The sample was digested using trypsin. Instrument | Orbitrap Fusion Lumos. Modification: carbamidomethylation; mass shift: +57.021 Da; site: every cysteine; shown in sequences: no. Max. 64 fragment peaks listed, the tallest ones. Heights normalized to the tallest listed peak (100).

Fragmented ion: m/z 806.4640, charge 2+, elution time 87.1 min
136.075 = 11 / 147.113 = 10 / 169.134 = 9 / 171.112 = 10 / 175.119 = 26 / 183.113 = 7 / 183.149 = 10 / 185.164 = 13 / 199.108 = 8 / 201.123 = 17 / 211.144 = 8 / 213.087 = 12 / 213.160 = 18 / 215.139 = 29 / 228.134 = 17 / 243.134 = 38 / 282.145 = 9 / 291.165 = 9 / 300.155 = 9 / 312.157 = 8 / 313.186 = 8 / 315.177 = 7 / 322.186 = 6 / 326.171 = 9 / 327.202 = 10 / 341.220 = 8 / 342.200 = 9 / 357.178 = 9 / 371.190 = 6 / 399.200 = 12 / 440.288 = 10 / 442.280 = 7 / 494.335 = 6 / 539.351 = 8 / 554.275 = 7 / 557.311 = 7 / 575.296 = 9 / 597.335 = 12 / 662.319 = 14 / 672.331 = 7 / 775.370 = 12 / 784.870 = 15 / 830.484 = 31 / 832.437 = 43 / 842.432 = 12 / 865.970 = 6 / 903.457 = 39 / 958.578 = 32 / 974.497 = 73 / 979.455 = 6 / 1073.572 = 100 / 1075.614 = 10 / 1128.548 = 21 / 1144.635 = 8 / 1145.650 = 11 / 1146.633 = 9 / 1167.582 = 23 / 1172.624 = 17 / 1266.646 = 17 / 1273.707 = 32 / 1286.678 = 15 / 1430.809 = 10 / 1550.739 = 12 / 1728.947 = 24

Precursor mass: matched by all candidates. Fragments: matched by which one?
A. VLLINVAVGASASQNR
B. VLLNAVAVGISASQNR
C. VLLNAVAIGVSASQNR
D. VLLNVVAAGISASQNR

The peptide is VLLNVVAAGISASQNR (D). Ion types: b and y; matched: 5 for A, 8 for B, 7 for C and 12 for D.

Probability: 99%
Matched peaks: y1 = 175.119 | a2 = 185.164 | b2 = 213.160 | internal-NVV = 313.186 | internal-LNV = 327.202 | internal-LLN = 341.220 | b4 = 440.288 | b5 = 539.351 | y5 = 575.296 | y6 = 662.319 | y8 = 832.437 | y9 = 903.457 | y10 = 974.497 | y11 = 1073.572 | y12 = 1172.624 | y13 = 1286.678